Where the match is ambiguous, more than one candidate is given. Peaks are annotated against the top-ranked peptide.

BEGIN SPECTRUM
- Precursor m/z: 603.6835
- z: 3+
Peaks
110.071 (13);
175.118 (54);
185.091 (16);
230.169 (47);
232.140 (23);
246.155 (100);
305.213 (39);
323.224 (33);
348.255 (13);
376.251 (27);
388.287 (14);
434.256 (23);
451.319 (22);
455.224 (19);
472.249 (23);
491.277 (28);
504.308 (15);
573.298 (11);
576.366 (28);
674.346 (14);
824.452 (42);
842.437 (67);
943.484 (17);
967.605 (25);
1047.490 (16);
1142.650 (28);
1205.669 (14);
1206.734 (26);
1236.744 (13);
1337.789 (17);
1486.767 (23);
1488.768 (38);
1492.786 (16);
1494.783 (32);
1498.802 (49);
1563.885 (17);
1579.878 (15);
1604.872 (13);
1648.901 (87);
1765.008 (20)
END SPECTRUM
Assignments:
246.16 y2
842.44 y8
175.12 y1
305.21 cleaved tag
967.61 b3
434.26 b1
472.25 y4
455.22 y4-17
1337.79 b7
943.48 y9
1563.89 b9
674.35 y6
1236.74 b6
573.30 y5
Best candidate: (tmtpro)-EK(tmtpro)TPATTPEAR
Posterior probability: 99%
Mods: a TMTpro tag on the N-terminus and a TMTpro tag on K2
Molecular formula: C66[13C]14H135N17[15N]4O25
Precursor mass error: -0.1 ppm
Bonds covered: 8 of 10
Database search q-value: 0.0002
Source protein: THO complex subunit 2 (Thoc2, B1AZI6)
Organism: Mus musculus
Observed mass: 1808.029 Da
Residues whose order the peaks leave open: P4-A5, P8-E9

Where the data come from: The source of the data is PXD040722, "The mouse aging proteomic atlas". The sample derives from Mus musculus. The sample: strain: C57BL/6J; genotype: wild type; mixed in run: ages 6, 15, 24 and 30 months. The protein sample was treated with trypsin for digestion. MS/MS acquired on Orbitrap Fusion Lumos.